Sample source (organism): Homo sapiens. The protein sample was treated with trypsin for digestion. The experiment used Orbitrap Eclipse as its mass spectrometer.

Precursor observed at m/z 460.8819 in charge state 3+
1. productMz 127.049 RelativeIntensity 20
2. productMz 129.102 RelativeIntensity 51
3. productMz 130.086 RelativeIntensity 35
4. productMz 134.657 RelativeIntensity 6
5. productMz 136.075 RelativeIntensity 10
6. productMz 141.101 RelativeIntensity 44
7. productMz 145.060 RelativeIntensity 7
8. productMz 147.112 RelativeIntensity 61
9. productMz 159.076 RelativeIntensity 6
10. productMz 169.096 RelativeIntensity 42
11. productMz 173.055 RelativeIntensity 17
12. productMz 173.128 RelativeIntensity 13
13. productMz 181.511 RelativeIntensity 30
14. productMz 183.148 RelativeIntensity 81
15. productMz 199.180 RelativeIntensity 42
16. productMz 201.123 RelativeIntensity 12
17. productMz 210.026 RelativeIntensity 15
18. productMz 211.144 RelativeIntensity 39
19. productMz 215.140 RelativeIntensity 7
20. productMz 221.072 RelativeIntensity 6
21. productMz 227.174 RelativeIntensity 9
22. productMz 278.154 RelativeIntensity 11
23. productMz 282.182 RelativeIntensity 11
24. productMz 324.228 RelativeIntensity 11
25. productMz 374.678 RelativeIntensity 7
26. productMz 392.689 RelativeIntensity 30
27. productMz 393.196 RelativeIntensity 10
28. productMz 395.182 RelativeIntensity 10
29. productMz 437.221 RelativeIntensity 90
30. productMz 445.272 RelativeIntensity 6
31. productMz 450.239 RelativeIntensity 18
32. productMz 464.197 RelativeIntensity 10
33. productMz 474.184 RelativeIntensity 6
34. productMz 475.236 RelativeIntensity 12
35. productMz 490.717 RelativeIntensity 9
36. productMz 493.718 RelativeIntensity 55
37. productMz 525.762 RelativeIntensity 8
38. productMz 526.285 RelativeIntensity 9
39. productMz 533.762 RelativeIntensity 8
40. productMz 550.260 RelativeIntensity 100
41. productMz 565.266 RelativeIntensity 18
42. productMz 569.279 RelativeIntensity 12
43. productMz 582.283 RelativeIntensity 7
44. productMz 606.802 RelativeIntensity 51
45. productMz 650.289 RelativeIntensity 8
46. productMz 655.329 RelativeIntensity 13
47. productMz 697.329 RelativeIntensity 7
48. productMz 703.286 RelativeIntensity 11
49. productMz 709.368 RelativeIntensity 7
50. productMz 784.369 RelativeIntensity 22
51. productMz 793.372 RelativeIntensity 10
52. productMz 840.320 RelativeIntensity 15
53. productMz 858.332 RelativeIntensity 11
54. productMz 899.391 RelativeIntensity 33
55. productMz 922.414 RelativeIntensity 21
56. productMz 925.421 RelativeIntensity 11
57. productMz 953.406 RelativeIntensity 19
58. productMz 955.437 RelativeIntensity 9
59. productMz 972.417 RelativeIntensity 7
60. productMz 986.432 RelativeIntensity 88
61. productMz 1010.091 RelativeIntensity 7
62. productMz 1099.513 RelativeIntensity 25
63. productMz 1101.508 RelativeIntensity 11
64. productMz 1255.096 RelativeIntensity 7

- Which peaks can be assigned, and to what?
  147.11  y(1)
278.15  y(2)
450.24  y(4)
565.27  y(5)
793.37  y(7)
922.41  y(8)
525.76  y(9)++
569.28  y(10)++
173.06  b(2)
703.29  b(7)
129.10  y(1)-H2O
130.09  y(1)-NH3
145.06  a(2)

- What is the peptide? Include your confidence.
  GDASKEDIDTAMK
Match probability: 99%